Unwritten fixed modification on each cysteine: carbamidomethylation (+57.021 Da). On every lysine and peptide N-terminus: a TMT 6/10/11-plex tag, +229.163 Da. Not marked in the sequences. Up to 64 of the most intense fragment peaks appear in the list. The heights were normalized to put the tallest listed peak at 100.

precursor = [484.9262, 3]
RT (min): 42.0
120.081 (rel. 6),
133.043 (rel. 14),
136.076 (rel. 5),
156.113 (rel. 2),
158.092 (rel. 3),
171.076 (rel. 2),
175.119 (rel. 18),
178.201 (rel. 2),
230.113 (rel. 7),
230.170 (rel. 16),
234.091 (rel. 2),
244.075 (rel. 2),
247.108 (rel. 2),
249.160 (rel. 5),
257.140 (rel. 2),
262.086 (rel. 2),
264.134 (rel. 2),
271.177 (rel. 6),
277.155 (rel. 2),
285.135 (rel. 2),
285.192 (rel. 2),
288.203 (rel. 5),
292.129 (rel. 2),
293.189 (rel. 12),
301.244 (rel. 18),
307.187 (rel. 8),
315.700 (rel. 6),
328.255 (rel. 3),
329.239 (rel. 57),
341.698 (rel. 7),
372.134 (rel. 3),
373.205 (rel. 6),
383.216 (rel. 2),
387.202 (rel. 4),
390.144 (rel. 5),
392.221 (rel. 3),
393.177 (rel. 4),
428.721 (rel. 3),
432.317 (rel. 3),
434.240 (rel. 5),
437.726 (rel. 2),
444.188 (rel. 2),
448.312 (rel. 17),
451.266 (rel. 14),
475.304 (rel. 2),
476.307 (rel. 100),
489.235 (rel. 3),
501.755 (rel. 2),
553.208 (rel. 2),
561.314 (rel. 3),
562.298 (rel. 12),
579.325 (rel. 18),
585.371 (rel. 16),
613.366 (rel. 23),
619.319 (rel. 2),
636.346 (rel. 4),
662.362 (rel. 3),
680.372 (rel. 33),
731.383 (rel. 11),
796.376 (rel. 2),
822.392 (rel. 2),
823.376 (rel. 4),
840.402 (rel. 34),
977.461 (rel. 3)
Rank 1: VFHCTQYIR, probability 0.99
PTMs: only the fixed ones
Molecular formula: C63[13C]4H102N17[15N]O16S
Error: +1.5 ppm
Share of listed intensity explained: 87%
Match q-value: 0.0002
From protein: Phenylalanine-4-hydroxylase (Pah, P16331)
Position in protein: 262-270
Neutral mass: 1451.757 Da
Order taken from the database: none
Fragment assignments: 175.119 is y1; 288.203 is y2; 451.266 is y3; 579.325 is y4; 680.372 is y5; 840.402 is y6; 977.461 is y7; 489.235 is y7++; 329.239 is b1; 476.307 is b2; 613.366 is b3; 307.187 is b3++; 387.202 is b4++; 437.726 is b5++; 501.755 is b6++; 158.092 is y1-NH3; 271.177 is y2-NH3; 434.240 is y3-NH3; 561.314 is y4-H2O; 562.298 is y4-NH3; 662.362 is y5-H2O; 822.392 is y6-H2O; 823.376 is y6-NH3; 428.721 is b5-H2O++; 301.244 is a1; 448.312 is a2; 585.371 is a3; 230.113 is int TQ; 234.091 is int CT-CO; 244.075 is int CT-H2O; 249.160 is int YI-CO; 257.140 is int FH-CO; 262.086 is int CT; 264.134 is int QY-CO; 277.155 is int YI; 285.135 is int FH; 292.129 is int QY; 372.134 is int CTQ-H2O; 390.144 is int CTQ; 393.177 is int TQY; 553.208 is int CTQY; 120.081 is immonium F; 133.043 is immonium C(cam); 136.076 is immonium Y; 230.170 is intact tag

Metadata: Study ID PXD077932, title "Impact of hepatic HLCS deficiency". Sample from Mus musculus. Sample details: run type: fraction series; material: liver; genotype: Hlcs floxed; time: 24 h fasted; tmt mix: eGFP-injected control and iCre-injected Hlcs liver knockout; fraction: 7. Protease for the digest: trypsin. MS instrument: Orbitrap Fusion Lumos | fragmentation: HCD.